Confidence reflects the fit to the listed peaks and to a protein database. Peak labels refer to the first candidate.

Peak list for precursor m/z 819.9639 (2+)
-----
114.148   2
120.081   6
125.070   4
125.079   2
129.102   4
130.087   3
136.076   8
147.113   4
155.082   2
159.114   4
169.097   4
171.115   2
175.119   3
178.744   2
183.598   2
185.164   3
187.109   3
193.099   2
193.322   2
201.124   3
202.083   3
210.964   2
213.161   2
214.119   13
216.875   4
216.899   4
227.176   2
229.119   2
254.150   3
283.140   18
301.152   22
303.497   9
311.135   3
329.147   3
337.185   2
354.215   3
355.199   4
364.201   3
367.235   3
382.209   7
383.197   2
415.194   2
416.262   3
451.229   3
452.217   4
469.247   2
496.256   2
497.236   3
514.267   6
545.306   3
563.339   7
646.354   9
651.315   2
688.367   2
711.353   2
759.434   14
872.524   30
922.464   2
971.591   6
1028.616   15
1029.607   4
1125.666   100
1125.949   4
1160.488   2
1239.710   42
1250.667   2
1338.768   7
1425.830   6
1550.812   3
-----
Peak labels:
m/z 155.082: internal PG
m/z 159.114: internal SV-CO
m/z 169.097: internal SV-H2O
m/z 175.119: y1+
m/z 185.164: internal VI-CO
m/z 187.109: internal SV
m/z 202.083: internal NS
m/z 213.161: internal VI
m/z 214.119: b2+
m/z 227.176: internal II
m/z 254.150: internal PGV
m/z 283.140: b3-H2O+
m/z 301.152: b3+
m/z 367.235: internal PGVI
m/z 382.209: b4-H2O+
m/z 383.197: b4-NH3+
m/z 415.194: internal NSVN
m/z 416.262: y3+
m/z 496.256: b5-H2O+
m/z 497.236: b5-NH3+
m/z 514.267: b5+
m/z 545.306: y4+
m/z 563.339: y10++
m/z 646.354: y5+
m/z 651.315: b7-NH3+
m/z 759.434: y6+
m/z 872.524: y7+
m/z 971.591: y8+
m/z 1028.616: y9+
m/z 1125.666: y10+
m/z 1239.710: y11+
m/z 1338.768: y12+
m/z 1425.830: y13+
Call: VNSVNPGVIITELQR (99%)
Mods: none; Elemental formula: C71H123N21O23; Error: +1.9 ppm; Neutral mass: 1637.913 Da

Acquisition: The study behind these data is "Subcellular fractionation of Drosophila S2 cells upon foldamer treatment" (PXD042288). organism=Drosophila melanogaster. Conditions of this sample: material: cultured cells; medium: Schneider's Drosophila medium; time: 48 h. Digestion was done with trypsin. The instrument was Q Exactive HF, and the fragmentation method was HCD.